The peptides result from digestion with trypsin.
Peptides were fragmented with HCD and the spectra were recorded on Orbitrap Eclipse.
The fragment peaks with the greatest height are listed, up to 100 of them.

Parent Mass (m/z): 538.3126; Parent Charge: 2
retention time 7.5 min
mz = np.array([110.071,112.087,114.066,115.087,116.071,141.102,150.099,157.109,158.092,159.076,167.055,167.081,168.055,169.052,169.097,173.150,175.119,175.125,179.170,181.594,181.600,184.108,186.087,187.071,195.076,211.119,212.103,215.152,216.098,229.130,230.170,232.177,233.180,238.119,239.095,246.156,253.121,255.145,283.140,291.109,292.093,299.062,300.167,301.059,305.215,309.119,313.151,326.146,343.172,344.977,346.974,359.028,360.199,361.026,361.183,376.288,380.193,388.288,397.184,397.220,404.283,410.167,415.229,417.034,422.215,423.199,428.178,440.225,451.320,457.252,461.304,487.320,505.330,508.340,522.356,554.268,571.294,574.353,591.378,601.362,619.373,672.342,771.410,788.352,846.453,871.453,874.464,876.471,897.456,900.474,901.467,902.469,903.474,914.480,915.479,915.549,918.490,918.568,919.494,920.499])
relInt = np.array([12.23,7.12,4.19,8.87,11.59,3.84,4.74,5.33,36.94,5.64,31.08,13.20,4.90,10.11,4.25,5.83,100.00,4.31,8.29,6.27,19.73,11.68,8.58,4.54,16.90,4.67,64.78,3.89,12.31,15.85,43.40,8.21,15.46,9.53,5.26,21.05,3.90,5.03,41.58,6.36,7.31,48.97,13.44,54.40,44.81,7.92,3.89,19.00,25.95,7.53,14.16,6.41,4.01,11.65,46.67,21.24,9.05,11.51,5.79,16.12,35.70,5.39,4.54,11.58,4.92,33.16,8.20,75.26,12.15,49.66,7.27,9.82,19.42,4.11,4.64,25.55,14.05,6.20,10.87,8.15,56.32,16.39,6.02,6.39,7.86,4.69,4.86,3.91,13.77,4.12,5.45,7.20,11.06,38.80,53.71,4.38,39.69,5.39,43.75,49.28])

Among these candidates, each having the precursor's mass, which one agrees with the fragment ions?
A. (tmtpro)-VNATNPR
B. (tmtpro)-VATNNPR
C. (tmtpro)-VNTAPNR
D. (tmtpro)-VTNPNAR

D, sequence (tmtpro)-VTNPNAR.

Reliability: very strong
Peak labels:
175.119 → y(1) +R
246.156 → y(2) +A
360.199 → y(3) +N
457.252 → y(4) +P
229.130 → y(4)^2+
571.294 → y(5) +N
672.342 → y(6) +T
404.283 → b(1) +(tmtpro)-V
505.330 → b(2) +T
619.373 → b(3) +N
157.109 → y(1)-H2O
158.092 → y(1)-NH3
343.172 → y(3)-NH3
440.225 → y(4)-NH3
554.268 → y(5)-NH3
487.320 → b(2)-H2O
601.362 → b(3)-H2O
376.288 → a(1)
591.378 → a(3)
283.140 → internal PNA
313.151 → internal TNP
326.146 → internal NPN
397.184 → internal NPNA
112.087 → imm(R-NH3)
305.215 → intact tag